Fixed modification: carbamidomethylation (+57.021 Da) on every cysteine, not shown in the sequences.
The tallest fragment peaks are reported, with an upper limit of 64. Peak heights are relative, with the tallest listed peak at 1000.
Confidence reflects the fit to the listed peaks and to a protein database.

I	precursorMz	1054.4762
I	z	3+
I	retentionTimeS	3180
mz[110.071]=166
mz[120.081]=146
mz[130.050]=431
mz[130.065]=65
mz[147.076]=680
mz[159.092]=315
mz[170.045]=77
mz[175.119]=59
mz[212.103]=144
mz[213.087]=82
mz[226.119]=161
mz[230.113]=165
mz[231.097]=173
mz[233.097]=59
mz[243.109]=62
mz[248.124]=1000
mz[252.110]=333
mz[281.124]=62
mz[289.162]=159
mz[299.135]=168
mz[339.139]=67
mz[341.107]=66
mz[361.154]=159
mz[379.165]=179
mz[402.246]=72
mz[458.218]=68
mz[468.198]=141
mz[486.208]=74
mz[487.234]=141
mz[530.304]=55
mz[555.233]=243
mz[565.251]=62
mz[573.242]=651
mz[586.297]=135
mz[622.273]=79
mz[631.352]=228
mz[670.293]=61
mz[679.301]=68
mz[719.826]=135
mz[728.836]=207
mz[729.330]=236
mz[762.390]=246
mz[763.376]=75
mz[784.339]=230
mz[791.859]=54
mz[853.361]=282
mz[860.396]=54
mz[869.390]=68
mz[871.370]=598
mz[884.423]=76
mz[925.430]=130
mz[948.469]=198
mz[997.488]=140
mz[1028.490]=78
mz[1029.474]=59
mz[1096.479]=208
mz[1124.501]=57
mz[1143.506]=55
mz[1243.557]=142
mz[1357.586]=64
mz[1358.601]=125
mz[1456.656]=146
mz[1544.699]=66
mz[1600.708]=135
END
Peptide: HNSFSPNSPQFNVSGPGLLEEDNQWMTQ via the M+1 peak
ID confidence: 90%
Lower-ranked matches: none close
Calculated monoisotopic mass: 3159.3992 Da
Protein: N-terminal EF-hand calcium-binding protein 1 (NECAB1, Q8N987)
Taxon: Homo sapiens
Observed mass: 3160.407 Da (M+1 peak)
Fragment matches:
248.124	y2
147.076	y1
573.242	b5
871.370	b8
130.050	y1-NH3
252.110	b2
159.092	immonium W
853.361	b8-H2O
555.233	b5-H2O
784.339	b7
1096.479	b10
728.836	b13²⁺
379.165	y3
231.097	y2-NH3
299.135	int SPN
110.071	immonium H
230.113	y2-H2O
226.119	int PQ
361.154	y3-H2O
1456.656	b13
120.081	immonium F
212.103	int PN
1243.557	b11
487.234	int PQFN
468.198	b4-H2O
719.826	b13-H2O²⁺
1600.708	b15
586.297	int PQFNV
925.430	b18-H2O²⁺
622.273	b11²⁺
486.208	b4
869.390	b17-NH3²⁺
679.301	b12²⁺
458.218	a4
339.139	b3
1357.586	b12
281.124	int SPN-H2O
243.109	int NQ
565.251	y4
670.293	b6
233.097	int MT
791.859	b15-H2O²⁺

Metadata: The sample was taken from Homo sapiens. For these spectra the fragmentation method was HCD.